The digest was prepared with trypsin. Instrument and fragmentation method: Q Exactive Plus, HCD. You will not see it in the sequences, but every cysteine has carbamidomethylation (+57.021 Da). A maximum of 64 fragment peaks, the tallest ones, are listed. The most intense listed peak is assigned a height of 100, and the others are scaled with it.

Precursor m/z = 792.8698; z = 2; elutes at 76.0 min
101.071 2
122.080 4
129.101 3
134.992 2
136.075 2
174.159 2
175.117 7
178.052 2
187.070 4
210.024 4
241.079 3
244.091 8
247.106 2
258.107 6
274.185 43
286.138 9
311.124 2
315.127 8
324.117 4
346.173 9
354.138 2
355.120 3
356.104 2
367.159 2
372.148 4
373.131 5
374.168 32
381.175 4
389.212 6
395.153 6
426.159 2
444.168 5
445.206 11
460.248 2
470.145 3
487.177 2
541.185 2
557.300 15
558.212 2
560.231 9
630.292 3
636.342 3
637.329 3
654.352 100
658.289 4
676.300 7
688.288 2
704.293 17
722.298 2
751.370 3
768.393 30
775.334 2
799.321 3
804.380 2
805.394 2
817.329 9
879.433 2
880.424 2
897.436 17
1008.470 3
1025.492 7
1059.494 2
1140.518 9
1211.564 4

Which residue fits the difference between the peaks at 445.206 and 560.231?
The two peaks differ by 115.025; this matches aspartate (D), residue mass 115.027.

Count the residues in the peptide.
14 residues.

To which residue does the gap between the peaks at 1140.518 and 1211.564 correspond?
A residue mass of 71.037, that of alanine (A), matches the observed gap of 71.046.

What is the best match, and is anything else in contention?
1. (-17.03)-QYVADQENPPADVR (confident)

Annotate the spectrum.
175.117	y1
274.185	y2
389.212	y3
460.248	y4
557.300	y5
654.352	y6
768.393	y7
897.436	y8
1025.492	y9
1140.518	y10
1211.564	y11
374.168	b3
445.206	b4
560.231	b5
688.288	b6
817.329	b7
636.342	y6-H2O
637.329	y6-NH3
751.370	y7-NH3
879.433	y8-H2O
1008.470	y9-NH3
799.321	b7-H2O
247.106	a2
346.173	a3
187.070	AD internal
244.091	DQ internal
258.107	QE internal
286.138	VAD internal
315.127	ADQ internal
354.138	QEN-H2O internal
355.120	DQE-H2O internal
372.148	QEN internal
373.131	DQE internal
381.175	PPAD internal
444.168	ADQE internal
487.177	DQEN internal
101.071	imm. Q
136.075	imm. Y